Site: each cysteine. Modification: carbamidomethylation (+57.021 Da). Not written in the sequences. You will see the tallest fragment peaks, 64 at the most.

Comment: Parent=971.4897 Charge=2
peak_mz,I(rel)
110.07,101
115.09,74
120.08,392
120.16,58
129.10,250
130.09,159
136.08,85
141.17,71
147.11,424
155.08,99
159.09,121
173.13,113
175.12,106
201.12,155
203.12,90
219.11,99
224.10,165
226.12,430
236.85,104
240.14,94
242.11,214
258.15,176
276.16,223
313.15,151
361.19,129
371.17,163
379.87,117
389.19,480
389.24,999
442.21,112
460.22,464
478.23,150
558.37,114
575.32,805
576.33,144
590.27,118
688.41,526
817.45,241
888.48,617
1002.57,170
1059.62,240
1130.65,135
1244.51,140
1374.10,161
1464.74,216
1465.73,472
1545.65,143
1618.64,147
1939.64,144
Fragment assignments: 389.24 y(3) | 575.32 y(4) | 888.48 y(7) | 688.41 y(5) | 389.19 b(4)-H2O | 460.22 b(5)-H2O | 147.11 y(1) | 120.08 F immonium | 129.10 y(1)-H2O | 817.45 y(6) | 276.16 y(2) | 1464.74 y(12) | 242.11 b(3)-H2O | 258.15 y(2)-H2O | 130.09 y(1)-NH3 | 478.23 b(5) | 159.09 W immonium | 219.11 internal FA
Leading candidate: ASTFASTM(ox)QLAELWLEK, 99%
Theoretical neutral mass: 1940.9554 Da | Error: +4.9 ppm | Intensity explained: 59% | Bonds covered: 8 of 16 | From protein: Chondroitin sulfate synthase 3 (CHSY3, Q70JA7) | Stretches of unproven order: A1-A5, S6-L10

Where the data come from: Sample source (organism): Homo sapiens. Digestion was done with trypsin. The spectra were recorded with HCD fragmentation.